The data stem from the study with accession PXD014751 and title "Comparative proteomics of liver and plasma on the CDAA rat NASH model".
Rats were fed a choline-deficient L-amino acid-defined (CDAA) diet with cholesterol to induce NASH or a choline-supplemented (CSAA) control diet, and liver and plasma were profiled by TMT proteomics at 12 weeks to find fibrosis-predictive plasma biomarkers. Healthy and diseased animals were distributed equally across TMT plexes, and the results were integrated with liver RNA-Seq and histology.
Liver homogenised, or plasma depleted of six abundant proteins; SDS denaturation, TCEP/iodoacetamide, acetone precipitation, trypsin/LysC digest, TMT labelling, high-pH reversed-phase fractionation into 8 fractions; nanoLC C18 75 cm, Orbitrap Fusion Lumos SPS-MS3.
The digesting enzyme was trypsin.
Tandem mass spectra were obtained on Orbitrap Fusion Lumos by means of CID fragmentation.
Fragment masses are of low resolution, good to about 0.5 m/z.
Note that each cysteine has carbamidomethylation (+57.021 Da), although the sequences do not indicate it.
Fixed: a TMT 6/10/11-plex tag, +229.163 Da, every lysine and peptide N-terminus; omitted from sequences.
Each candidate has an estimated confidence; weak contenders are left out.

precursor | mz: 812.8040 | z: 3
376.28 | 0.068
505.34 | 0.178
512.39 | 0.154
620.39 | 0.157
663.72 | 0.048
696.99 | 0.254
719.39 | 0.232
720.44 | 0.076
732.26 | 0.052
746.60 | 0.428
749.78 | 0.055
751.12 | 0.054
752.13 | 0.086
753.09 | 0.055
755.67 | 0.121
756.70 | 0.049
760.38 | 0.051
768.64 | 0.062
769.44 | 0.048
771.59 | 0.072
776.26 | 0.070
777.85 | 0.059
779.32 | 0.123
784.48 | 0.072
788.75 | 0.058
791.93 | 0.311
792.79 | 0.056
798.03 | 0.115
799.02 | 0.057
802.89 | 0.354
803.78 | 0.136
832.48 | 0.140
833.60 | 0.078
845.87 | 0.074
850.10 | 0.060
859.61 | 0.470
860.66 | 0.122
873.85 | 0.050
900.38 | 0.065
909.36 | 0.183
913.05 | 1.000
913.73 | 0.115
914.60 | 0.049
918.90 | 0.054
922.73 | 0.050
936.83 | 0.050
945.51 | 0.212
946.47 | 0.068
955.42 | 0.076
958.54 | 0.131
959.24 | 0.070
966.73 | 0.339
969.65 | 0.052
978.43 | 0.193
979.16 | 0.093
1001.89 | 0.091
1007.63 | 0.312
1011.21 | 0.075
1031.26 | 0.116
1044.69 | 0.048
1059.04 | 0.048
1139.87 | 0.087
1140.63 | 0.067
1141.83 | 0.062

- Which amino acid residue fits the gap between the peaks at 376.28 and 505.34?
  Peak-to-peak difference 129.06; matches glutamate (E), residue mass 129.04.

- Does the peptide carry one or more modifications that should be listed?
  No modification to report.

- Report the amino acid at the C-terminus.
  Lysine, i.e. K.

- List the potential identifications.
  YRPGLPFFGQVLLVDEK
Certainty: almost certain

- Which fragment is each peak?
  376.28 is y1; 505.34 is y2; 620.39 is y3; 696.99 is b10^2; 719.39 is y4; 720.44 is y4 M+1; 746.60 is b11^2; 802.89 is b12^2; 832.48 is y5; 833.60 is y5 M+1; 859.61 is b13^2; 909.36 is b14^2; 913.73 is b6; 914.60 is b6 M+1; 945.51 is y6; 946.47 is y6 M+1; 966.73 is b15^2; 1031.26 is b16^2; 1044.69 is y7

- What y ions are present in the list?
  y1, y2, y3, y4, y5, y6 and y7.

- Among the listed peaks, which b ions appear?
  b6, b10, b11, b12, b13, b14, b15 and b16.